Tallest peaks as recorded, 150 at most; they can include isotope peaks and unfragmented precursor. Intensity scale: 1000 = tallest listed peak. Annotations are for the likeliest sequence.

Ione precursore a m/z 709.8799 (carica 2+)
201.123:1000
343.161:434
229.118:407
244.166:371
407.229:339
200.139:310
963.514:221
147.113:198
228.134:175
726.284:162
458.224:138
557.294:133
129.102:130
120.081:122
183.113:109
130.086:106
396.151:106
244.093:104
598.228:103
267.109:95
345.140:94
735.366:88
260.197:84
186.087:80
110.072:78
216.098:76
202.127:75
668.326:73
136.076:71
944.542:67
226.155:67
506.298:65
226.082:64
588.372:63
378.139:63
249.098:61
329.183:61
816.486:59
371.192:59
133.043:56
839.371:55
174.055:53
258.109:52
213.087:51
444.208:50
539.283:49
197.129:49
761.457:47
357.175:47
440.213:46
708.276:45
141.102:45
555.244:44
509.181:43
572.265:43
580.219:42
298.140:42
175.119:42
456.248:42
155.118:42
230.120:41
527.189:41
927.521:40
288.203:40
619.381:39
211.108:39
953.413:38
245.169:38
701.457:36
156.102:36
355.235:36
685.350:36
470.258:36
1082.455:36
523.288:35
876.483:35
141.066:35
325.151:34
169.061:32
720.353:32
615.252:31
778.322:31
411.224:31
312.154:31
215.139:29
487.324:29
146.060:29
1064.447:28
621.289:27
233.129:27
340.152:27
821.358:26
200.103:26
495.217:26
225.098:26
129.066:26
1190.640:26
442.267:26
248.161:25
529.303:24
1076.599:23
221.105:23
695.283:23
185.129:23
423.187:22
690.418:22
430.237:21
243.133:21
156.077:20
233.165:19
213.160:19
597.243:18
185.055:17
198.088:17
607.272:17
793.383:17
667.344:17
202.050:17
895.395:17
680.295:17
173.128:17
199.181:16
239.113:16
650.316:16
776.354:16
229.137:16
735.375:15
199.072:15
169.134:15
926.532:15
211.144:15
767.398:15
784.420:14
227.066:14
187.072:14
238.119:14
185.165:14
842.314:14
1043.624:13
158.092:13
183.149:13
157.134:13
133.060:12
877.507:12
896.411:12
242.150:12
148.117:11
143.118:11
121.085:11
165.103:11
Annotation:
129.10	y_1-H2O
130.09	y_1-NH3
136.08	imm(Y)
147.11	y_1
148.12	y_1 M+1
157.13	int(AL-CO)
185.13	int(AL)
185.17	int(LV-CO)
187.07	int(DA)
200.14	int(IN-CO)
201.12	a_2
202.13	a_2 M+1
211.11	b_2-H2O
213.16	int(LV)
226.16	y_2-H2O
228.13	int(IN)
229.12	b_2
229.14	int(IN) M+1
230.12	b_2 M+1
244.17	y_2
245.17	y_2 M+1
258.11	int(DAA)
325.15	b_3-H2O
343.16	b_3
345.14	int(SDAA)
355.24	int(AALV)
371.19	int(DAAL)
407.23	y_3
456.25	b_4
506.30	y_4
619.38	y_5
690.42	y_6
761.46	y_7
876.48	y_8
963.51	y_9
1076.60	y_10
1190.64	y_11
Proposed peptide: DINISDAALVYPK
Confidence in the match: 99%
Calculated mass: 1417.7453 Da; Cleavages seen: 11 of 12; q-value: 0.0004; Species: Spodoptera frugiperda; Observed mass: 1417.745 Da; Order not shown by the fragments: D1-I2

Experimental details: The study covers Spodoptera frugiperda and Trichoplusia ni. Sample conditions: strain: Sf21; material: cells; extract: tryptic peptides, high pH reversed-phase prefractionated; method: MaxQuant Andromeda peak list, HCD FTMS. Enzymatic digestion was performed using trypsin. Charge deconvolution was applied to those fragments whose charge was readable.